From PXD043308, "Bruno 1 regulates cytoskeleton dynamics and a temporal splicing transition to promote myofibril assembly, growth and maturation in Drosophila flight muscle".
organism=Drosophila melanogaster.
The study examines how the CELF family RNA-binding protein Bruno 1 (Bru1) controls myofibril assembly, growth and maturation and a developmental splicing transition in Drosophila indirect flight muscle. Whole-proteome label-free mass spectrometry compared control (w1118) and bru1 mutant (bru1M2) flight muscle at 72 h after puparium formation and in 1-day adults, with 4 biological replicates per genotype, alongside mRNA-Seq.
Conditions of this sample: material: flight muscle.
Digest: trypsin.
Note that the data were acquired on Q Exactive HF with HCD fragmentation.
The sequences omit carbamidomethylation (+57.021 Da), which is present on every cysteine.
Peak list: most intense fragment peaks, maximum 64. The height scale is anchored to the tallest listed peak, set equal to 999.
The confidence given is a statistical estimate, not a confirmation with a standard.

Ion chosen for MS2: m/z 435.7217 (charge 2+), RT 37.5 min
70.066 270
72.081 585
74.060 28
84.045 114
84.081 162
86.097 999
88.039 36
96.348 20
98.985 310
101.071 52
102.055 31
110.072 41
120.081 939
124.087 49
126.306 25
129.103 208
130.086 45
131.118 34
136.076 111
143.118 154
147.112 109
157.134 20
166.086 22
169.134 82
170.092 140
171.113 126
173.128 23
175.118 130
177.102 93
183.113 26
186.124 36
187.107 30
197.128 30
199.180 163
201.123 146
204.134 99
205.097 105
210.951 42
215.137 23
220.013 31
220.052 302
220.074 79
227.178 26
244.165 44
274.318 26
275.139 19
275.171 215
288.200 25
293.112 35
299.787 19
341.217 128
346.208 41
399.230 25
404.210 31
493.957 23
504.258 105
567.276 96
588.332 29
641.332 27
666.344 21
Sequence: FGVYEAGK
Reliability: near certain, 99%
Competing matches: none in contention
Elemental formula: C41H59N9O12
Monoisotopic mass: 869.4283 Da
Bonds covered: 6 of 7
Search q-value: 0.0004
From protein: BcDNA.GH02431 (Dic1, Q9Y166)
Precursor neutral mass: 869.429 Da
Order not shown by the fragments: F1-G2
Annotated peaks:
mz,ion
72.081,V immonium
84.045,E-H2O immonium
84.081,K-NH3 immonium
102.055,E immonium
120.081,F immonium
129.103,y1-H2O
130.086,y1-NH3
136.076,Y immonium
147.112,y1
177.102,a2
186.124,y2-H2O
187.107,y2-NH3
204.134,y2
205.097,b2
275.139,y5-H2O²⁺
275.171,y3
404.210,y4
567.276,y5
666.344,y6